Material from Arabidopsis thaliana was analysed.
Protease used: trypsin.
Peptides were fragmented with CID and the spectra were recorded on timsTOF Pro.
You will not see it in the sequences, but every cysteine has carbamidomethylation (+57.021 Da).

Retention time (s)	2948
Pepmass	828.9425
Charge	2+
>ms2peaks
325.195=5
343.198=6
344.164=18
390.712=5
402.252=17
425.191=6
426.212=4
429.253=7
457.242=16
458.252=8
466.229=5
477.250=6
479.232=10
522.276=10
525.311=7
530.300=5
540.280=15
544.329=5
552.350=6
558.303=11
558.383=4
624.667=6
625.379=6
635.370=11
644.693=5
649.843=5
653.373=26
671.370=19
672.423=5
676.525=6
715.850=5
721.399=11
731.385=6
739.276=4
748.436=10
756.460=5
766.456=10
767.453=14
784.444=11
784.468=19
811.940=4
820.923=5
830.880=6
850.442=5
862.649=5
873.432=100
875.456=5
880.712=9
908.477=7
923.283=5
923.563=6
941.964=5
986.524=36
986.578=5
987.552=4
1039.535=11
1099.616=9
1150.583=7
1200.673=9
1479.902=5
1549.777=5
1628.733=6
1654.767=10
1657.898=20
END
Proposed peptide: SQQLTLLPCVDGVAR, probable
Mods: only the fixed ones
Elemental formula: C70H121N21O23S
Theoretical neutral mass: 1655.8665 Da
Error: +2.4 ppm
Explained intensity: 50%
Bond coverage: 7 of 14
Observed mass: 1655.870 Da
Annotated peaks:
343.198 → internal QLT
344.164 → b3
402.252 → y4
457.242 → b4
530.300 → a5
540.280 → b5-H2O
558.303 → b5
653.373 → b6-H2O
671.370 → b6
721.399 → y13 2+
766.456 → b7-H2O
784.468 → b7
873.432 → y8
986.524 → y9
1099.616 → y10
1200.673 → y11